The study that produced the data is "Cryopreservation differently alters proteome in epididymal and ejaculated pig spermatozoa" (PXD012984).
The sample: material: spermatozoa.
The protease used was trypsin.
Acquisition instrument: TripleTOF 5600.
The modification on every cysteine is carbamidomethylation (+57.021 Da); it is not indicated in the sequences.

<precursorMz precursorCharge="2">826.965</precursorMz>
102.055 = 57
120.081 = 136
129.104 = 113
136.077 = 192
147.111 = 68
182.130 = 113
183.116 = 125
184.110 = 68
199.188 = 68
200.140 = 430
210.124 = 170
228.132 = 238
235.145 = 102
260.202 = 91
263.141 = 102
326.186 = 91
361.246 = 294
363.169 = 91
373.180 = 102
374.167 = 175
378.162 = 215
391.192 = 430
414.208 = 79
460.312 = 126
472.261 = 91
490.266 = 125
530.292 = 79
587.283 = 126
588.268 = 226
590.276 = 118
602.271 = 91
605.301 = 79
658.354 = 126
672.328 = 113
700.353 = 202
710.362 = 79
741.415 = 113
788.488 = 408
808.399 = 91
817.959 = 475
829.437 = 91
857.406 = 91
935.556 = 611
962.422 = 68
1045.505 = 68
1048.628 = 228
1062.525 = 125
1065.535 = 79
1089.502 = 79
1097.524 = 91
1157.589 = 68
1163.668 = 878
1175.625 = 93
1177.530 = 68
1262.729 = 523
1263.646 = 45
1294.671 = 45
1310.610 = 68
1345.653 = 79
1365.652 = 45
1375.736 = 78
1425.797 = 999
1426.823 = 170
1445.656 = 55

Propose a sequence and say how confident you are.
QVYVDIFNTLVTLK - 0.99

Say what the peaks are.
- immonium F, 120.08
- immonium Y, 136.08
- y1, 147.11
- a2, 200.14
- b2-H2O, 210.12
- b2, 228.13
- internal VY-CO, 235.15
- y2, 260.20
- internal VY, 263.14
- y3, 361.25
- internal FNT, 363.17
- b3-H2O, 373.18
- b3-NH3, 374.17
- b3, 391.19
- y4, 460.31
- b4-H2O, 472.26
- b4, 490.27
- b5-H2O, 587.28
- b5-NH3, 588.27
- b5, 605.30
- b6-H2O, 700.35
- y7, 788.49
- p-H2O^2+, 817.96
- y8, 935.56
- y9, 1048.63
- b9-H2O, 1062.53
- y10, 1163.67
- b10-H2O, 1175.63
- y11, 1262.73
- b12-H2O, 1375.74
- y12, 1425.80

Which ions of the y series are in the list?
y1, y2, y3, y4, y7, y8, y9, y10, y11 and y12.

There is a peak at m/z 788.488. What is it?
That's y7 at m/z 788.488, in other words the last 7 residues (NTLVTLK), charge 1+.

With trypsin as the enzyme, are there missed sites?
None were missed.